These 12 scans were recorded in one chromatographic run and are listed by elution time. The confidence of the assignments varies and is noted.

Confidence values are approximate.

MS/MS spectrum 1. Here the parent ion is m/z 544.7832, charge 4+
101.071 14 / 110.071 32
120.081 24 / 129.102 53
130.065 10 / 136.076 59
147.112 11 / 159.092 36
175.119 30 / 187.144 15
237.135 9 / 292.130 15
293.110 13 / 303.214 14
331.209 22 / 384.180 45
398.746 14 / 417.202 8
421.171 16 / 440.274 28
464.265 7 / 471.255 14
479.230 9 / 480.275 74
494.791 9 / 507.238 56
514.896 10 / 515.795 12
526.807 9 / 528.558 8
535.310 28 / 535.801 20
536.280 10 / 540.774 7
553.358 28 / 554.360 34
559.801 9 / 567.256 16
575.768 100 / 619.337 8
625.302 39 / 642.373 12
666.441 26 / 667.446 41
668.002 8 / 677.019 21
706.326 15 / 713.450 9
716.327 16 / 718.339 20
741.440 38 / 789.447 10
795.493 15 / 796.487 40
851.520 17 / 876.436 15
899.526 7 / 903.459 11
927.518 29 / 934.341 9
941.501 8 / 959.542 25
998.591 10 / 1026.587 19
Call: FGLRPAVWVHGQAC(pam)RHDR
Assignment confidence: 35%
Observed mass: 2175.104 Da
Peak labels: [(101.071, "imm. Q"), (110.071, "imm. H"), (120.081, "imm. F"), (159.092, "imm. W"), (175.119, "y1"), (384.180, "y9^3+"), (417.202, "y10^3+"), (464.265, "b8^2+"), (479.230, "y11^3+"), (507.238, "y8^2+"), (567.256, "y9-NH3^2+"), (575.768, "y9^2+"), (625.302, "y10^2+"), (642.373, "b6"), (668.002, "b17^3+"), (677.019, "y17^3+"), (713.450, "a7"), (718.339, "y11^2+"), (741.440, "b7"), (899.526, "a8"), (927.518, "b8"), (998.591, "a9"), (1026.587, "b9")]

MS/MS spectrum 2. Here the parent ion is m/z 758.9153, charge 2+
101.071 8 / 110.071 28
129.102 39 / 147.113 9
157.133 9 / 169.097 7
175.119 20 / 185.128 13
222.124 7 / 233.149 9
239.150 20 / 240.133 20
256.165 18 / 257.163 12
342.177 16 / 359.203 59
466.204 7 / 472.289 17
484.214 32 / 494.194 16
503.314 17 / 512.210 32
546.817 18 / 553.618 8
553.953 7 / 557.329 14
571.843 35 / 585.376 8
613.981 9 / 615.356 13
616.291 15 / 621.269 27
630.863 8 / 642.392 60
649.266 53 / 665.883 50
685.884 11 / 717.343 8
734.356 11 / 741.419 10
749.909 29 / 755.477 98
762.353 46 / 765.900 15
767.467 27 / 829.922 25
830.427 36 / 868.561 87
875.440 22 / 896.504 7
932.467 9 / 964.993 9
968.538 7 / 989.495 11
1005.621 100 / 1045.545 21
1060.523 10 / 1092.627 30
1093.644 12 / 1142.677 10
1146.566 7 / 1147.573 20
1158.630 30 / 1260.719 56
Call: ADTSHHIIGLIPSR
Assignment confidence: 99%
Molecular formula: C66H109N21O20
Intensity explained: 61%
Observed mass: 1515.816 Da
Peak labels: [(110.071, "imm. H"), (175.119, "y1"), (342.177, "y3-NH3"), (359.203, "y3"), (472.289, "y4"), (484.214, "a5"), (494.194, "b5-H2O"), (503.314, "y9^2+"), (512.210, "b5"), (571.843, "y10^2+"), (585.376, "y5"), (615.356, "y11^2+"), (642.392, "y6"), (649.266, "b6"), (665.883, "y12^2+"), (734.356, "a7"), (749.909, "p-H2O^2+"), (755.477, "y7"), (762.353, "b7"), (868.561, "y8"), (875.440, "b8"), (932.467, "b9"), (1005.621, "y9"), (1045.545, "b10"), (1142.677, "y10"), (1158.630, "b11")]

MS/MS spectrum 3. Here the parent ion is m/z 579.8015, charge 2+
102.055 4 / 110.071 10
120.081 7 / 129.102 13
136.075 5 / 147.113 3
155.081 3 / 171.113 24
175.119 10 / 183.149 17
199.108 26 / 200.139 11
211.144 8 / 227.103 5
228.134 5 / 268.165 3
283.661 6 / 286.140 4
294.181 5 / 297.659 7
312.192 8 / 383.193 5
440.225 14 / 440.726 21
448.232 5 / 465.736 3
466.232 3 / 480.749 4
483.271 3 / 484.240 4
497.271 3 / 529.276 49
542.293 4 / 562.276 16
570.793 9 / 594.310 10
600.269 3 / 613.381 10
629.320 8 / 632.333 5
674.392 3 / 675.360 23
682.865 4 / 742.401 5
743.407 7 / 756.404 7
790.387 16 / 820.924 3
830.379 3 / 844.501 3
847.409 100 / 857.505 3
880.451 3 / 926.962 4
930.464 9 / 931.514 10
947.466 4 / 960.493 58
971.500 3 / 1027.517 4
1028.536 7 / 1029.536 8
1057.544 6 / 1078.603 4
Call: TPLGDINC(pam)VR
Assignment confidence: 75%
Observed mass: 1157.588 Da
Peak labels: [(171.113, "a2"), (175.119, "y1"), (183.149, "int. PL-CO"), (199.108, "b2"), (200.139, "int. IN-CO"), (211.144, "int. PL"), (228.134, "int. IN"), (268.165, "int. PLG"), (286.140, "int. LGD"), (294.181, "b3-H2O"), (312.192, "b3"), (383.193, "int. PLGD"), (448.232, "y3"), (466.232, "b5-H2O"), (480.749, "y8^2+"), (484.240, "b5"), (529.276, "y9^2+"), (562.276, "y4"), (570.793, "p-H2O^2+"), (675.360, "y5"), (790.387, "y6"), (830.379, "y7-NH3"), (847.409, "y7"), (960.493, "y8"), (1057.544, "y9")]

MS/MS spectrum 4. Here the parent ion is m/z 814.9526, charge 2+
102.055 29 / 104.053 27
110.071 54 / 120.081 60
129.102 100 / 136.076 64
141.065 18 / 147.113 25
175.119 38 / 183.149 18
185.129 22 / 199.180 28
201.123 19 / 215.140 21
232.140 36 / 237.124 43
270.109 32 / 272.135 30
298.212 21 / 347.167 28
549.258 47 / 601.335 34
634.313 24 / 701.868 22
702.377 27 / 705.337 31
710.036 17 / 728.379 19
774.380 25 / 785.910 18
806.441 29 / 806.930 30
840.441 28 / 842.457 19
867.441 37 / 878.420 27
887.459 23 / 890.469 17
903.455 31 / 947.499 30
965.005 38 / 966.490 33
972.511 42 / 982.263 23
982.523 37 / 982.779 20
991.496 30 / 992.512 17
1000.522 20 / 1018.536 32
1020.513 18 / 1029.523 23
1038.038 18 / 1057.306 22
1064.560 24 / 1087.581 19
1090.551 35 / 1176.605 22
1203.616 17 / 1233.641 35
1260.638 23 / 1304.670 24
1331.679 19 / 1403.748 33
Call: LISLDSLLANNKN(deam)GR
Assignment confidence: 75%
Observed mass: 1627.891 Da
Peak labels: [(175.119, "y1"), (199.180, "a2"), (232.140, "y2"), (347.167, "y3"), (701.868, "y13^2+"), (774.380, "y7"), (806.441, "p-NH3^2+"), (1087.581, "y10")]

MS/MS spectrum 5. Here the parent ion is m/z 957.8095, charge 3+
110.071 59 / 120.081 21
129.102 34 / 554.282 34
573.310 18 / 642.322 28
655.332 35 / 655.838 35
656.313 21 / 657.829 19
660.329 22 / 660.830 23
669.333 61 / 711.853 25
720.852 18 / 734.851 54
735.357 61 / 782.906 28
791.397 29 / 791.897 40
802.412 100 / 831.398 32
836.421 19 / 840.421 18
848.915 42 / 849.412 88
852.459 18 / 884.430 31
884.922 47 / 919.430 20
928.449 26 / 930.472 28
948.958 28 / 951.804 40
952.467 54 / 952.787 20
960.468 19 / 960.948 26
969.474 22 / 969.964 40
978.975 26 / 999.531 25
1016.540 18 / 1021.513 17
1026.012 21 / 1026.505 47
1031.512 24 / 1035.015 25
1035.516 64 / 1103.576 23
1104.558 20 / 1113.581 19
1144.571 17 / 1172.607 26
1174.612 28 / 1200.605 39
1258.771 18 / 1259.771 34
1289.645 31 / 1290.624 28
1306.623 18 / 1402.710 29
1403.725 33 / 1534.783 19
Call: VERGEAPLFNSHMLDASTLPMAENLK via the M+1 peak
Assignment confidence: 90%
Molecular formula: C124H200N34O40S2
Intensity explained: 63%
Observed mass: 2870.407 Da (M+1 peak)
Peak labels: [(110.071, "imm. H"), (120.081, "imm. F"), (129.102, "y1-H2O"), (642.322, "b6"), (656.313, "int. PMAENL"), (660.329, "b12-H2O^2+"), (660.830, "b12-NH3^2+"), (669.333, "b12^2+"), (734.851, "b13^2+"), (735.357, "b13^2+ iso1"), (791.397, "b14^2+"), (791.897, "b14^2+ iso1"), (802.412, "y7"), (848.915, "b15^2+"), (849.412, "b15^2+ iso1"), (852.459, "b8"), (884.430, "b16^2+"), (919.430, "b17-NH3^2+"), (951.804, "p-NH3^3+"), (969.474, "b18-H2O^2+"), (969.964, "b18-NH3^2+"), (999.531, "b9"), (1016.540, "y9"), (1026.012, "b19-H2O^2+"), (1026.505, "b19-NH3^2+"), (1035.015, "b19^2+"), (1035.516, "b19^2+ iso1"), (1103.576, "y10"), (1113.581, "b10"), (1172.607, "a11"), (1174.612, "y11"), (1200.605, "b11"), (1289.645, "y12"), (1402.710, "y13"), (1403.725, "y13 iso1")]

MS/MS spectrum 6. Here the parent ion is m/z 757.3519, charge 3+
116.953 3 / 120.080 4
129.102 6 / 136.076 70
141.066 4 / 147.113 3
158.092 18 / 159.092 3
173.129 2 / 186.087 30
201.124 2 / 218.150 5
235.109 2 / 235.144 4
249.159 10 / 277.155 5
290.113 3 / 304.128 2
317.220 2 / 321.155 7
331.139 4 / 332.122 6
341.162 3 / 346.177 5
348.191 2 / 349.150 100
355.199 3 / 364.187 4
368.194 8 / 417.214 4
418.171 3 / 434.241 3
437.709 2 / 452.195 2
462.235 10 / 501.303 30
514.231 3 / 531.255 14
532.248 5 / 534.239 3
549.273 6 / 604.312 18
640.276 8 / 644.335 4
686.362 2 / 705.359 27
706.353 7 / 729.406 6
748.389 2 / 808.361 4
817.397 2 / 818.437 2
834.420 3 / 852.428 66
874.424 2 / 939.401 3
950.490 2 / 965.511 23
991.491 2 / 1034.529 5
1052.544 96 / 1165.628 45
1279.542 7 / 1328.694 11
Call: none found
Observed mass: 2269.034 Da

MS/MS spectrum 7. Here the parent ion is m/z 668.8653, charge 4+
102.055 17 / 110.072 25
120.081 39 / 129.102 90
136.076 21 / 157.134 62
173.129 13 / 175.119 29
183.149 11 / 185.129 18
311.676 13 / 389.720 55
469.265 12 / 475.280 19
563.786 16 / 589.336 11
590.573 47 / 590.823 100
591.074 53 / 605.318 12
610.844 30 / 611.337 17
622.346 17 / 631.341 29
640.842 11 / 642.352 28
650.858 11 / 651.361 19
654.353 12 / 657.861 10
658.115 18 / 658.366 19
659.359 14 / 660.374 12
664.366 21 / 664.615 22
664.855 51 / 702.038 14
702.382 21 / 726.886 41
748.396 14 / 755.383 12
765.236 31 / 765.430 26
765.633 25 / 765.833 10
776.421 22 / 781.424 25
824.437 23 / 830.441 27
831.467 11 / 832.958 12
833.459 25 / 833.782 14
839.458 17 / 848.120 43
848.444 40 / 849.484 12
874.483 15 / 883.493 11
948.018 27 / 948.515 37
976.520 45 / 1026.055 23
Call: IAEVRPDRLIC(pam)DVLTEGVFGSRR
Assignment confidence: 75%
Observed mass: 2671.432 Da
Peak labels: [(102.055, "imm. E"), (120.081, "imm. F"), (157.134, "a2"), (175.119, "y1"), (185.129, "b2"), (311.676, "y5^2+"), (389.720, "y7^2+"), (469.265, "b8^2+"), (475.280, "y4"), (589.336, "b15^3+"), (590.573, "y20^4+"), (590.823, "y20^4+ iso1"), (591.074, "y20^4+ iso2"), (605.318, "y5-NH3"), (610.844, "y11^2+"), (622.346, "y5"), (631.341, "y16^3+"), (659.359, "y12-H2O^2+"), (660.374, "b11-H2O^2+"), (664.366, "p-H2O^4+"), (664.615, "p-NH3^4+"), (702.038, "y18^3+"), (726.886, "b12^2+"), (755.383, "y13^2+"), (776.421, "b13^2+"), (781.424, "b7"), (824.437, "b14-NH3^2+"), (832.958, "b14^2+"), (833.459, "b22^3+"), (874.483, "b15-H2O^2+"), (883.493, "b15^2+"), (948.018, "b16^2+"), (948.515, "b16^2+ iso1"), (976.520, "b17^2+"), (1026.055, "b18^2+")]

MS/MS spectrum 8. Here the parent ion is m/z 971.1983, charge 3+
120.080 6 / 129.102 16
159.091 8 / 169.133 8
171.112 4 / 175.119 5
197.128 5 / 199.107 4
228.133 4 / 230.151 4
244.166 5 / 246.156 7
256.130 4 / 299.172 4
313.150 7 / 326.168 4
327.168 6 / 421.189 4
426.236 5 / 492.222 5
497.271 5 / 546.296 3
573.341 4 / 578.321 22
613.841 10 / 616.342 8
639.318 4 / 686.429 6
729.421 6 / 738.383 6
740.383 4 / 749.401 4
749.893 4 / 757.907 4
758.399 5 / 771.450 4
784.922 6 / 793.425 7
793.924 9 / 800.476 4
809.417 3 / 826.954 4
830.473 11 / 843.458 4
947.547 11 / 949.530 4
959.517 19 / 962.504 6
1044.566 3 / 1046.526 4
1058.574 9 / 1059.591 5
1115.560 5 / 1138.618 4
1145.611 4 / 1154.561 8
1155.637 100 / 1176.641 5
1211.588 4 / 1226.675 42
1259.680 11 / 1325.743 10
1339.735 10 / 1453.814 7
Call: TKVLMLNFPTNPTGAVAPVETLQEIAR via the M+1 peak
Assignment confidence: 90%
Molecular formula: C130H216N34O39S
Intensity explained: 72%
Observed mass: 2910.573 Da (M+1 peak)
Peak labels: [(120.080, "imm. F"), (169.133, "int. PV-CO"), (171.112, "int. AV"), (175.119, "y1"), (197.128, "int. PV"), (199.107, "int. PT"), (228.133, "int. LN"), (230.151, "b2"), (246.156, "y2"), (256.130, "int. PTG"), (299.172, "int. GAVA"), (313.150, "int. PTN"), (327.168, "int. PTGA"), (426.236, "int. PTGAV"), (497.271, "int. PTGAVA"), (573.341, "b5"), (578.321, "y10^2+"), (613.841, "y11^2+"), (616.342, "y5"), (686.429, "b6"), (729.421, "y6"), (749.401, "b14-NH3^2+"), (757.907, "b14^2+"), (793.425, "b15^2+"), (793.924, "b15^2+ iso1"), (800.476, "b7"), (830.473, "y7"), (947.547, "b8"), (959.517, "y8"), (1058.574, "y9"), (1138.618, "y10-NH3"), (1155.637, "y10"), (1226.675, "y11"), (1259.680, "b11"), (1325.743, "y12"), (1453.814, "y14")]

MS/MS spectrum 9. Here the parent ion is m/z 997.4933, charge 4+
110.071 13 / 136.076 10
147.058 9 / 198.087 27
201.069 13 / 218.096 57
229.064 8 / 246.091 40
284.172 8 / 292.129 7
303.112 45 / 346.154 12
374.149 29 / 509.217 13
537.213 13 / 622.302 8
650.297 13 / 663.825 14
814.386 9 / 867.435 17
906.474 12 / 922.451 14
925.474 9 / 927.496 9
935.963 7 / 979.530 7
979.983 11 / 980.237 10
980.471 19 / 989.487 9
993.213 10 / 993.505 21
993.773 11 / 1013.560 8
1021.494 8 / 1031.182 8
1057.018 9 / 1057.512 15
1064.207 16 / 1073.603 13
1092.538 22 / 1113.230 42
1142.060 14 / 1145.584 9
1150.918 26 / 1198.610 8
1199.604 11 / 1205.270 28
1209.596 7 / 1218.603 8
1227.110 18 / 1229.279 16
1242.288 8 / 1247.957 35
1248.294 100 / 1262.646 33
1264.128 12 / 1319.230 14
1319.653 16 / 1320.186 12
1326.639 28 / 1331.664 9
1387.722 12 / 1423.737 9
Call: AC(pam)GAYLFVDMAHIAGLVAGGQHPNPVPHADFVSSTTHK
Assignment confidence: 75%
Observed mass: 3985.944 Da
Peak labels: [(110.071, "imm. H"), (136.076, "imm. Y"), (218.096, "a2"), (246.091, "b2"), (284.172, "y2"), (292.129, "int. GAY"), (303.112, "b3"), (346.154, "a4"), (374.149, "b4"), (509.217, "a5"), (537.213, "b5"), (622.302, "a6"), (650.297, "b6"), (663.825, "y12^2+"), (867.435, "y16^2+"), (906.474, "y8"), (925.474, "y27^3+"), (935.963, "y17^2+"), (989.487, "b29^3+"), (1021.494, "y9"), (1031.182, "y30^3+"), (1057.018, "y20^2+"), (1057.512, "y20^2+ iso1"), (1064.207, "y31^3+"), (1092.538, "y10"), (1113.230, "y32^3+"), (1142.060, "y22^2+"), (1150.918, "y33^3+"), (1198.610, "y23^2+"), (1205.270, "y34^3+"), (1218.603, "y24-NH3^2+"), (1227.110, "y24^2+"), (1247.957, "y36^3+"), (1248.294, "y36^3+ iso1"), (1262.646, "y25^2+"), (1326.639, "y12"), (1387.722, "y27^2+")]

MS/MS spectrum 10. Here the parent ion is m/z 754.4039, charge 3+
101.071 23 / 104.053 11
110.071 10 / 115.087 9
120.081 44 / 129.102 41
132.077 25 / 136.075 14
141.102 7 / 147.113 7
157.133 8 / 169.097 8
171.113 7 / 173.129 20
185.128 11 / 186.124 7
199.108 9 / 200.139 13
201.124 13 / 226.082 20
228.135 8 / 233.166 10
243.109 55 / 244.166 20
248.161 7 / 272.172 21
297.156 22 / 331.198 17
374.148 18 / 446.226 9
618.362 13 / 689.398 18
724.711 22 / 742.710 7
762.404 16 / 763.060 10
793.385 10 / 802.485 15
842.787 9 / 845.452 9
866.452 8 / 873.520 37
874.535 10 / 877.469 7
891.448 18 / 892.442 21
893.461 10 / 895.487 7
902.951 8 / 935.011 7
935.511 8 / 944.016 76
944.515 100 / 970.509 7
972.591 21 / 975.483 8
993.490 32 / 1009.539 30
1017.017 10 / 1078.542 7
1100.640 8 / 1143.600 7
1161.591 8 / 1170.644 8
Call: NQMPTLEYILIRDINDSPK via the M+1 peak
Assignment confidence: 90%
Molecular formula: C99H162N26O32S
Intensity explained: 43%
Observed mass: 2260.190 Da (M+1 peak)
Peak labels: [(101.071, "imm. Q"), (104.053, "imm. M"), (129.102, "y1-H2O"), (136.075, "imm. Y"), (147.113, "y1"), (226.082, "b2-NH3"), (243.109, "b2"), (244.166, "y2"), (331.198, "y3"), (374.148, "b3"), (446.226, "y4"), (895.487, "y15^2+"), (935.011, "y16-H2O^2+"), (935.511, "y16-NH3^2+"), (944.016, "y16^2+"), (944.515, "y16^2+ iso1"), (1009.539, "y17^2+"), (1170.644, "y10")]

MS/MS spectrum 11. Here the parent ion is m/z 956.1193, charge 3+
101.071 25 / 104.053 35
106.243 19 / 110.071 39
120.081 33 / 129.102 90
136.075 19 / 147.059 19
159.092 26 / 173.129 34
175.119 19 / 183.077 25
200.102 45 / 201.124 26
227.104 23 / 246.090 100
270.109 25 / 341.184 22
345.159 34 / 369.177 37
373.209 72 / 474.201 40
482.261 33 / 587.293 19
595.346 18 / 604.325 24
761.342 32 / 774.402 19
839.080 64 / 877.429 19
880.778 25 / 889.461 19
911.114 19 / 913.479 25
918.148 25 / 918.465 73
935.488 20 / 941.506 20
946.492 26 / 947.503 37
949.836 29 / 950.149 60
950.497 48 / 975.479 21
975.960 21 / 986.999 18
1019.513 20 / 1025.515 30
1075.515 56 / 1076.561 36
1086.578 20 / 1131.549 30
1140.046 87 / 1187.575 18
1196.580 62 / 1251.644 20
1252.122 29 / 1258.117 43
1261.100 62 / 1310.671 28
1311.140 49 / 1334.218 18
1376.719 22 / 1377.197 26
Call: MNVEIETVDASERFLAALDGESDPEK via the M+1 peak
Assignment confidence: 90%
Molecular formula: C121H193N31O47S
Intensity explained: 35%
Observed mass: 2865.336 Da (M+1 peak)
Peak labels: [(104.053, "imm. M"), (120.081, "imm. F"), (129.102, "y1-H2O"), (246.090, "b2"), (345.159, "b3"), (373.209, "y3"), (474.201, "b4"), (587.293, "b5"), (761.342, "y7"), (986.999, "b18-NH3^2+"), (1075.515, "y20^2+"), (1140.046, "y21^2+"), (1187.575, "y22-H2O^2+"), (1196.580, "y22^2+"), (1261.100, "y23^2+")]

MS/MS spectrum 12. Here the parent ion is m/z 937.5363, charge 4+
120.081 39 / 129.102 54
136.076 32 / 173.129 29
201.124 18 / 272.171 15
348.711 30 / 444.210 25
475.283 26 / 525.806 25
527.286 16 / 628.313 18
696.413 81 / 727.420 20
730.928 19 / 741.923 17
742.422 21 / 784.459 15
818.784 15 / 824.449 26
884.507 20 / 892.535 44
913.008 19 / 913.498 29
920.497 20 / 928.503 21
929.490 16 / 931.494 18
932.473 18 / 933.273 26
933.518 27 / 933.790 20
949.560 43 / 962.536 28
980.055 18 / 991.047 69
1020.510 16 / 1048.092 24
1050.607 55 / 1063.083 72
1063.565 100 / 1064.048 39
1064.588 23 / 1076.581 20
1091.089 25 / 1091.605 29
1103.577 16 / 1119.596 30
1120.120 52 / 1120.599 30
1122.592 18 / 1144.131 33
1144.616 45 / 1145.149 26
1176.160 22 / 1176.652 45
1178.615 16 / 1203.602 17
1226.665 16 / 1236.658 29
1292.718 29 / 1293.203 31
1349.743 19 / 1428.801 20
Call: SLNEIKDKLLELGLSLGVQVDPSLLTGPVPQAKPR plus a sodium ion in place of a proton (+21.982 Da), site not determined
Assignment confidence: 90%
Observed mass: 3746.116 Da
Peak labels: [(173.129, "a2"), (201.124, "b2"), (272.171, "y2"), (348.711, "y6^2+"), (444.210, "b4"), (475.283, "y9^2+"), (525.806, "y10^2+"), (696.413, "y6"), (727.420, "b13^2+"), (730.928, "y14^2+"), (824.449, "b23^3+"), (892.535, "y8"), (913.008, "y17^2+"), (928.503, "b8"), (933.273, "p-NH3^4+"), (933.518, "b26^3+"), (949.560, "y9"), (962.536, "y18^2+"), (991.047, "y19^2+"), (1050.607, "y10"), (1144.131, "b21^2+"), (1176.160, "y23^2+"), (1176.652, "y23^2+ iso1"), (1292.718, "b24^2+")]

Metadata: This one is from Akkermansia muciniphila ATCC BAA-835. The sample: strain: MucT (ATCC BAA-835); material: cells; medium: basal medium; treatment: vehicle control; time: 21 h. The enzyme used for digestion was trypsin. Mass spectrometer: Orbitrap Exploris 480. Fragmentation method: HCD.